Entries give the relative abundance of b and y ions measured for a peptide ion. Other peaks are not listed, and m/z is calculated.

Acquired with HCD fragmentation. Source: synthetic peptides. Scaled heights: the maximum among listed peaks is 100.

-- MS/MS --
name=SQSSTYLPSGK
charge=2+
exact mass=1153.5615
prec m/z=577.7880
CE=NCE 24
| m/z | Height [%] | Annotation |
| ---: | ---: | ---: |
| 204.134 | 2 | y2 |
| 216.098 | 78 | b2 |
| 291.166 | 3 | y3 |
| 303.130 | 14 | b3 |
| 388.219 | 56 | y4 |
| 390.162 | 1 | b4 |
| 501.303 | 11 | y5 |
| 534.272 | 2 | y10²⁺ |
| 654.273 | 2 | b6 |
| 664.366 | 13 | y6 |
| 765.414 | 14 | y7 |
| 767.357 | 3 | b7 |
| 852.446 | 26 | y8 |
| 939.478 | 100 | y9 |

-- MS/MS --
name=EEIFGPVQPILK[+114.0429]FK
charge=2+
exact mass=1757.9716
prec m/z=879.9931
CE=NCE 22
| m/z | Height [%] | Annotation |
| ---: | ---: | ---: |
| 147.113 | 5 | y1 |
| 259.092 | 25 | b2 |
| 294.181 | 32 | y2 |
| 372.177 | 41 | b3 |
| 519.245 | 24 | b4 |
| 536.319 | 15 | y3 |
| 576.266 | 27 | b5 |
| 592.364 | 33 | y9²⁺ |
| 620.874 | 39 | y10²⁺ |
| 649.403 | 11 | y4 |
| 694.408 | 100 | y11²⁺ |
| 750.951 | 56 | y12²⁺ |
| 772.388 | 15 | b7 |
| 859.540 | 90 | y6 |
| 900.446 | 29 | b8 |
| 987.599 | 31 | y7 |
| 1110.583 | 5 | b10 |
| 1183.720 | 74 | y9 |
| 1223.667 | 10 | b11 |
| 1240.741 | 99 | y10 |
| 1387.810 | 30 | y11 |
| 1465.805 | 13 | b12 |

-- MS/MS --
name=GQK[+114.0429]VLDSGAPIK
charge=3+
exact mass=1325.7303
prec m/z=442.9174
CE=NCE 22
| m/z | Height [%] | Annotation |
| ---: | ---: | ---: |
| 147.113 | 6 | y1 |
| 179.128 | 1 | y3²⁺ |
| 186.087 | 15 | b2 |
| 214.616 | 3 | b3²⁺ |
| 214.647 | 1 | y4²⁺ |
| 260.197 | 1 | y2 |
| 264.150 | 4 | b4²⁺ |
| 286.674 | 13 | y6²⁺ |
| 320.692 | 8 | b5²⁺ |
| 344.187 | 6 | y7²⁺ |
| 357.250 | 26 | y3 |
| 378.206 | 6 | b6²⁺ |
| 400.729 | 7 | y8²⁺ |
| 421.722 | 3 | b7²⁺ |
| 428.225 | 20 | b3 |
| 428.287 | 7 | y4 |
| 485.308 | 36 | y5 |
| 527.294 | 56 | b4 |
| 571.332 | 30 | y10²⁺ |
| 572.340 | 63 | y6 |
| 640.378 | 12 | b5 |
| 687.367 | 100 | y7 |
| 755.405 | 6 | b6 |
| 800.451 | 20 | y8 |

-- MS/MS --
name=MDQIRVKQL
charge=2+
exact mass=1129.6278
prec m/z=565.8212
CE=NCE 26
| m/z | Height [%] | Annotation |
| ---: | ---: | ---: |
| 132.102 | 8 | y1 |
| 247.075 | 9 | b2 |
| 260.160 | 37 | y2 |
| 375.133 | 17 | b3 |
| 388.255 | 10 | y3 |
| 442.787 | 32 | y7²⁺ |
| 487.324 | 8 | y4 |
| 500.274 | 100 | b8²⁺ |
| 643.425 | 23 | y5 |
| 644.318 | 17 | b5 |
| 743.387 | 13 | b6 |
| 756.509 | 13 | y6 |
| 871.482 | 100 | b7 |
| 884.568 | 11 | y7 |
| 999.595 | 21 | y8 |

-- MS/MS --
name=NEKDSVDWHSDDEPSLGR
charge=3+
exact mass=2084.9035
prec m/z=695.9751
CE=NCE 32
| m/z | Height [%] | Annotation |
| ---: | ---: | ---: |
| 175.119 | 16 | y1 |
| 232.140 | 8 | y2 |
| 244.093 | 21 | b2 |
| 265.158 | 5 | y5²⁺ |
| 345.224 | 3 | y3 |
| 387.193 | 5 | y7²⁺ |
| 432.257 | 3 | y4 |
| 487.215 | 13 | b4 |
| 529.309 | 59 | y5 |
| 556.244 | 8 | b9²⁺ |
| 556.752 | 56 | y10²⁺ |
| 574.247 | 3 | b5 |
| 599.760 | 5 | b10²⁺ |
| 649.792 | 48 | y11²⁺ |
| 658.352 | 35 | y6 |
| 673.315 | 6 | b6 |
| 707.305 | 10 | y12²⁺ |
| 714.787 | 3 | b12²⁺ |
| 756.839 | 6 | y13²⁺ |
| 773.379 | 24 | y7 |
| 779.308 | 3 | b13²⁺ |
| 788.342 | 24 | b7 |
| 800.355 | 22 | y14²⁺ |
| 857.869 | 43 | y15²⁺ |
| 888.406 | 36 | y8 |
| 921.916 | 27 | y16²⁺ |
| 975.438 | 100 | y9 |
| 986.438 | 3 | y17²⁺ |
| 1112.497 | 19 | y10 |
| 1298.576 | 5 | y11 |
| 1413.603 | 5 | y12 |

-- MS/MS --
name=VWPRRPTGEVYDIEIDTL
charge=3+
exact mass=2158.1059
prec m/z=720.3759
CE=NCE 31
| m/z | Height [%] | Annotation |
| ---: | ---: | ---: |
| 132.102 | 7 | y1 |
| 233.150 | 23 | y2 |
| 348.177 | 2 | y3 |
| 540.291 | 2 | b9²⁺ |
| 589.825 | 3 | b10²⁺ |
| 671.357 | 6 | b11²⁺ |
| 728.870 | 68 | b12²⁺ |
| 785.412 | 26 | b13²⁺ |
| 849.934 | 100 | b14²⁺ |
| 906.476 | 16 | b15²⁺ |
| 963.989 | 54 | b16²⁺ |
| 1014.513 | 5 | b17²⁺ |

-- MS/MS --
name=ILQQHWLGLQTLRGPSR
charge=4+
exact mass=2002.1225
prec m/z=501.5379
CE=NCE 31
| m/z | Height [%] | Annotation |
| ---: | ---: | ---: |
| 175.119 | 9 | y1 |
| 227.175 | 12 | b2 |
| 393.733 | 3 | y7²⁺ |
| 416.225 | 5 | y4 |
| 457.762 | 7 | y8²⁺ |
| 507.620 | 26 | y13³⁺ |
| 514.304 | 7 | y9²⁺ |
| 542.815 | 78 | y10²⁺ |
| 550.306 | 3 | y14³⁺ |
| 592.992 | 12 | y15³⁺ |
| 599.357 | 72 | y11²⁺ |
| 630.687 | 100 | y16³⁺ |
| 692.396 | 91 | y12²⁺ |
| 760.926 | 60 | y13²⁺ |
| 806.431 | 3 | b6 |
| 824.955 | 31 | y14²⁺ |

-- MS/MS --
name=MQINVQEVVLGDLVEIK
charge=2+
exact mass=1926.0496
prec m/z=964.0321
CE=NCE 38
| m/z | Height [%] | Annotation |
| ---: | ---: | ---: |
| 147.113 | 10 | y1 |
| 260.106 | 100 | b2 |
| 260.197 | 16 | y2 |
| 373.190 | 16 | b3 |
| 389.239 | 13 | y3 |
| 487.233 | 11 | b4 |
| 488.308 | 11 | y4 |
| 586.302 | 9 | b5 |
| 601.392 | 14 | y5 |
| 716.419 | 6 | y6 |
| 773.440 | 19 | y7 |
| 886.524 | 17 | y8 |
| 985.593 | 12 | y9 |
| 1084.661 | 7 | y10 |
| 1213.704 | 5 | y11 |
| 1341.762 | 5 | y12 |
| 1440.831 | 1 | y13 |